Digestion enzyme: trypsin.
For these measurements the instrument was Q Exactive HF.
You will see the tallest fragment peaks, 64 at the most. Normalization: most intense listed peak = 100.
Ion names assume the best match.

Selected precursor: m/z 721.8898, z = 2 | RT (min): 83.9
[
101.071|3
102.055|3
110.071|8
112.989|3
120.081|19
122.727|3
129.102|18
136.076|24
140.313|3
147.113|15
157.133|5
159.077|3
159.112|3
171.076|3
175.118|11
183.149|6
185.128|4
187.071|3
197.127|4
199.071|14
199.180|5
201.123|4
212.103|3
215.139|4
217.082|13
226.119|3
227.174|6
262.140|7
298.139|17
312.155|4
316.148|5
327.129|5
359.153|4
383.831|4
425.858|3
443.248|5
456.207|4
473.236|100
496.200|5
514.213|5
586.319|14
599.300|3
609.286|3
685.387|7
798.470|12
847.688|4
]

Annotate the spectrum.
{"102.055": "a1+", "129.102": "y1-H2O+", "147.113": "y1+", "197.127": "internal TL-H2O", "199.071": "b2-H2O+", "199.180": "internal LI-CO", "212.103": "internal PN", "215.139": "internal TL", "217.082": "b2+", "227.174": "internal LI", "262.140": "y2+", "298.139": "b3-H2O+", "316.148": "b3+", "327.129": "internal PND", "359.153": "y3-NH3+", "443.248": "internal DTLI", "456.207": "y4-NH3+", "473.236": "y4+", "514.213": "b5-H2O+", "586.319": "y5+", "685.387": "y6+", "798.470": "y7+"}

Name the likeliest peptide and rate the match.
#1 ESVDTLIVIPNDK: 0.99